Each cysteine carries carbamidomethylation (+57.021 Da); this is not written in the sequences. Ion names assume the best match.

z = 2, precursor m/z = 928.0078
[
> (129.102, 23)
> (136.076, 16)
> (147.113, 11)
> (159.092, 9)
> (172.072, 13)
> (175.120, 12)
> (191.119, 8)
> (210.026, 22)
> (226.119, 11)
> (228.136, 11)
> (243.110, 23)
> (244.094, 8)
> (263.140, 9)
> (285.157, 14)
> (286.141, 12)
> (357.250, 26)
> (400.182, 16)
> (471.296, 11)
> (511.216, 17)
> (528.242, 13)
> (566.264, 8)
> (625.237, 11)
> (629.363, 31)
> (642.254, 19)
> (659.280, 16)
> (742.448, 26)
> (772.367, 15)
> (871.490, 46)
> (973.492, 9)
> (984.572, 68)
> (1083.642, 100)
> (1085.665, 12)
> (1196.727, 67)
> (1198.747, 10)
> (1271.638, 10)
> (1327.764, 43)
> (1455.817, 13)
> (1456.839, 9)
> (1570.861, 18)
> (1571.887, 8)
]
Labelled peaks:
147.113 → y1
357.250 → y3
471.296 → y4
629.363 → y6
742.448 → y7
871.490 → y8
984.572 → y9
1083.642 → y10
1196.727 → y11
1327.764 → y12
1455.817 → y13
1570.861 → y14
172.072 → b2
285.157 → b3
400.182 → b4
528.242 → b5
659.280 → b6
772.367 → b7
129.102 → y1-H2O
511.216 → b5-NH3
642.254 → b6-NH3
244.094 → internal N[Deamidated]Q
286.141 → internal GLN[Deamidated]
Likeliest peptide: NGLN[Deamidated]QMIVIELGTNPLK
Estimated probability: 0.90
Also possible: N[Deamidated]GLNQMIVIELGTNPLK 0.05
Same sequence; the site is what is uncertain.
Modified residues: deamidation on N4
Formula: C81H139N21O26S
Monoisotopic mass: 1853.9921 Da
From protein: Decorin (DCN, P07585)
Protein positions: 171-187
Protein's organism: Homo sapiens
Observed mass: 1854.001 Da
Residues the ladder does not order: N1-G2, G12-T13, P15-L16

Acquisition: Material from Homo sapiens was analysed. Sample details: material: lung tissue; clinical group: lung adenocarcinoma tumor; method: nanoLC-MS/MS, Q Exactive Plus, data-dependent, label-free. The technique used to fragment the peptides was HCD.